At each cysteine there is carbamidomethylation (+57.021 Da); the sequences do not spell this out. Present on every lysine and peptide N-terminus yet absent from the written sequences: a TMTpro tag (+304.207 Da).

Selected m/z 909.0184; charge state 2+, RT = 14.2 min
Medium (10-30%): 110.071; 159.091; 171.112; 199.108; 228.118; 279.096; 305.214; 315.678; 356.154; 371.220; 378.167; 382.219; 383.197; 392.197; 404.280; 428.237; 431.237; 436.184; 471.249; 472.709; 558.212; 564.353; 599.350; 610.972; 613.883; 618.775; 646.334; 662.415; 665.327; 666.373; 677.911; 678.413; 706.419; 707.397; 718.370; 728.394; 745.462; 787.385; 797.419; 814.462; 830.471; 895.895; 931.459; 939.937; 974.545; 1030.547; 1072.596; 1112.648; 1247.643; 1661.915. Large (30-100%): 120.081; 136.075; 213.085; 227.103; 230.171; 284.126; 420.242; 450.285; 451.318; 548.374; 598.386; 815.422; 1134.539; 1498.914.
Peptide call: DPEIAELFFK
Match confidence: 99%
Modified residues: only the fixed ones
Formula: C74[13C]14H135N13[15N]4O23
Intensity explained: 24%
Bond coverage: 6 of 9
Protein's organism: Homo sapiens
Neutral mass: 1816.022 Da
Residues the ladder does not order: P2-E3, I4-A5, E6-L7
Labelled peaks:
420.242 → b1
120.081 → imm(F)
451.318 → y1
598.386 → y2
646.334 → b3
1072.596 → b7
830.471 → b5
305.214 → tag ion
745.462 → y3

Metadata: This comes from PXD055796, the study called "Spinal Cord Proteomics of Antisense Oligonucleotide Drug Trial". Sample species: Homo sapiens. Sample conditions: run type: fraction series; material: spinal cord tissue; extract: high-pH reversed-phase peptide fraction; fraction: 87. Enzyme: trypsin. Note that the data were acquired on Orbitrap Astral with HCD fragmentation.